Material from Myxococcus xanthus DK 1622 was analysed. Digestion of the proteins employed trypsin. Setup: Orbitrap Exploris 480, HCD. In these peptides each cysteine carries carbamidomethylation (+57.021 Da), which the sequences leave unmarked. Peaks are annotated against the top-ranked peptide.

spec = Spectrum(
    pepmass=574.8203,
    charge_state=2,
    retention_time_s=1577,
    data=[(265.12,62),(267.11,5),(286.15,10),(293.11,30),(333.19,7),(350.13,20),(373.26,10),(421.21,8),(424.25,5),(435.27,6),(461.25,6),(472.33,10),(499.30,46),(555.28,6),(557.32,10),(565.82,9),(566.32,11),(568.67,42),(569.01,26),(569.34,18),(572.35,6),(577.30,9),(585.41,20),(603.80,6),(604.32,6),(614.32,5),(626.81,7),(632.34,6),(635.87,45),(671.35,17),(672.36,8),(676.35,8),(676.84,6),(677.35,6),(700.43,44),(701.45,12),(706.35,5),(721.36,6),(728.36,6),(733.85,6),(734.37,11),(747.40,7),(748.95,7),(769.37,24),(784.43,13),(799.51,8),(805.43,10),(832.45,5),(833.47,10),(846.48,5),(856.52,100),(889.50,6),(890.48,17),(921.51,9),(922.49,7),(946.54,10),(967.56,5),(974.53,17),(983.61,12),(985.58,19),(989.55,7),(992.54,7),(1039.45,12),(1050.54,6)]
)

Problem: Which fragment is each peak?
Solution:
373.26 y3
472.33 y4
585.41 y5
700.43 y6
799.51 y7
856.52 y8
985.58 y9
293.11 b2
350.13 b3
974.53 b9
967.56 y9-H2O
265.12 a2
565.82 precursor-H2O++
566.32 precursor-H2O++ isotope

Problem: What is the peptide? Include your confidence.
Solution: YEGVDLVVVR
Confidence in the match: high, 99%

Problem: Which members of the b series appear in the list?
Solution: b2, b3 and b9.

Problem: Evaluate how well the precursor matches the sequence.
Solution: The theoretical value, m/z 574.8191, yields a relative error of +2.0 ppm.